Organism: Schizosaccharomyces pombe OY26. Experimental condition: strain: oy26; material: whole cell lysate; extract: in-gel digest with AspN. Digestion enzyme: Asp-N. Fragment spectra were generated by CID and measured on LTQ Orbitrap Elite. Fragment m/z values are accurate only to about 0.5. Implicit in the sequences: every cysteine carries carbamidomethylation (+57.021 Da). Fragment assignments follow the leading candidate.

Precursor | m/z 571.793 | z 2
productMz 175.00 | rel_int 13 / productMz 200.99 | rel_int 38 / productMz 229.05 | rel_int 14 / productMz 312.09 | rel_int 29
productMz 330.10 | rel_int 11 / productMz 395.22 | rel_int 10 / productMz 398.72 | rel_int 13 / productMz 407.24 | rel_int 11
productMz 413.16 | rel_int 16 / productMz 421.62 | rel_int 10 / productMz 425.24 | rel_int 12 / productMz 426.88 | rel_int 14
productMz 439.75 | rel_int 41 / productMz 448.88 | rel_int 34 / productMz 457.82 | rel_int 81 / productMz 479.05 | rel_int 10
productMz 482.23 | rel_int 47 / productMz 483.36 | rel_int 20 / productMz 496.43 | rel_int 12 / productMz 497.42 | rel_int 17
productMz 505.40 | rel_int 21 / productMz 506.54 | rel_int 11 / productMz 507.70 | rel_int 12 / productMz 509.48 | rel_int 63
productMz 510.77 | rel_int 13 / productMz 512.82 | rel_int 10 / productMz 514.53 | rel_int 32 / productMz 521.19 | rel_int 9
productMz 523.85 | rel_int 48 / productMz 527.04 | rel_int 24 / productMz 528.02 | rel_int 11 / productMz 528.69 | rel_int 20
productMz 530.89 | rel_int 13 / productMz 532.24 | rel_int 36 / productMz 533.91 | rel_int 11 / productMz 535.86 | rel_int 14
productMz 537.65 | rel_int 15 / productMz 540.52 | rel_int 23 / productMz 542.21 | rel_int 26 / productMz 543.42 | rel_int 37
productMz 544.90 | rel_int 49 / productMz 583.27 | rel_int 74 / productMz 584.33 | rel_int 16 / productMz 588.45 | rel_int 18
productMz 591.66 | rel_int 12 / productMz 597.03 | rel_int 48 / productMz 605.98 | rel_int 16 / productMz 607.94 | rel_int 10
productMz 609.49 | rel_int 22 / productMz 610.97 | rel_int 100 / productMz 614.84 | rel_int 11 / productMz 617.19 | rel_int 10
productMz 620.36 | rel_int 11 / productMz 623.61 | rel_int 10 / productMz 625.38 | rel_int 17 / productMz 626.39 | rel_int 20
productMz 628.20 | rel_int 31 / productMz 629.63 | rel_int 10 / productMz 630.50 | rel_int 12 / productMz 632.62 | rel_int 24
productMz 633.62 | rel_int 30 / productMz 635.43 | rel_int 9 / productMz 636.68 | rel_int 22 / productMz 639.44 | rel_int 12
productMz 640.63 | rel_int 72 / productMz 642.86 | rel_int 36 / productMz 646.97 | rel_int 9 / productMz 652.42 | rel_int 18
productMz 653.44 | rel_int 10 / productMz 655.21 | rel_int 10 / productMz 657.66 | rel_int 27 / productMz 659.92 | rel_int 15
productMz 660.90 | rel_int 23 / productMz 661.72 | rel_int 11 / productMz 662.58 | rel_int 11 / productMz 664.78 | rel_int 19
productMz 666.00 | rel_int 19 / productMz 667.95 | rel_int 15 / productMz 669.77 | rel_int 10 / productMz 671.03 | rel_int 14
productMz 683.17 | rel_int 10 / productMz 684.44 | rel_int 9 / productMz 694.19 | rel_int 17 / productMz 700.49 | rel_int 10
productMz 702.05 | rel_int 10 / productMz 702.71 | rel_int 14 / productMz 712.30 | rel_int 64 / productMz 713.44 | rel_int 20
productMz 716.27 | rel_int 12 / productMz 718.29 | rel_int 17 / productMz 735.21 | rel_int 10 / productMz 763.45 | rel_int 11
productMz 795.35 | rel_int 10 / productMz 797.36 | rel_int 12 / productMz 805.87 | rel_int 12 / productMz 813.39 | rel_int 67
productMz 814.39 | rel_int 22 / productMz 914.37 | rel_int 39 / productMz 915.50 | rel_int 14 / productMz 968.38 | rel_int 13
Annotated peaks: 175.00 y1 +R; 425.24 y3 +IH; 482.23 y4 +G; 583.27 y5 +T; 712.30 y6 +E; 813.39 y7 +T; 914.37 y8 +T; 457.82 y8++; 514.53 y9++ +L; 229.05 b2 +DL; 330.10 b3 +T; 718.29 b7; 968.38 b9 +IH; 795.35 y7-H2O; 413.16 b4-H2O; 542.21 b5-H2O; 200.99 a2; 312.09 y2 or b3-H2O; 483.36 y4 isotope; 584.33 y5 isotope; 713.44 y6 isotope; 814.39 y7 isotope; 915.50 y8 isotope
Assignment: DLTTETGIHR [almost certain]
PTMs: none; Monoisotopic mass: 1141.5728 Da; Intensity explained: 31%; Bonds covered: 8 of 9; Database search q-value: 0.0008; Protein: Enolase 1-1 (eno101, P40370); Species: Schizosaccharomyces pombe; Residues the ladder does not order: I8-H9